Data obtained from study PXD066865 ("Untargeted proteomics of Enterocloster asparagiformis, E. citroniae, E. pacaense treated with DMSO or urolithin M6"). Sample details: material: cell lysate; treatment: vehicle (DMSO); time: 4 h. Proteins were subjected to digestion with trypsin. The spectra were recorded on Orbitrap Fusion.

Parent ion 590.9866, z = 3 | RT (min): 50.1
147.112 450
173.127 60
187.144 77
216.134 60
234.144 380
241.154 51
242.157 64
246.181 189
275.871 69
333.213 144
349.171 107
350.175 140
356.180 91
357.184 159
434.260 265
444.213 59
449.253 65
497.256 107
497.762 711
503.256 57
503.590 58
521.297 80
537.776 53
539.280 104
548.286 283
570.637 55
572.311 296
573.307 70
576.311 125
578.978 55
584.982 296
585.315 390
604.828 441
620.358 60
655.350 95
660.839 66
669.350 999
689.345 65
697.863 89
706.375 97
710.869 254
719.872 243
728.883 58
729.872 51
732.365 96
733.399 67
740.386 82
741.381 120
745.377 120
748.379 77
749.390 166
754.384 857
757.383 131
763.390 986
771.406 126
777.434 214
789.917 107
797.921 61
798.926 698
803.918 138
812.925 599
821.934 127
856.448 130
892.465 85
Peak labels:
ion	m/z
y1	147.112
y2	246.181
y3	333.213
y4	434.260
b8++	497.762
b4-NH3	521.297
b9-H2O++	539.280
b9++	548.286
precursor-H2O+++	584.982
precursor-NH3+++	585.315
b10++	604.828
b5-NH3	620.358
b11-NH3++	660.839
b11++	669.350
b12-H2O++	710.869
b12++	719.872
y13++	729.872
b13-H2O++	754.384
b13++	763.390
y7	777.434
y14-H2O++	798.926
b14-H2O++	803.918
b14++	812.925
y8	892.465
Top hit: RRPQVNQDTLETSVK 0.99
PTMs: none
Theoretical neutral mass: 1769.9384 Da
Precursor mass error: -0.2 ppm
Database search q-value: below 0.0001
Stretches of unproven order: P3-Q7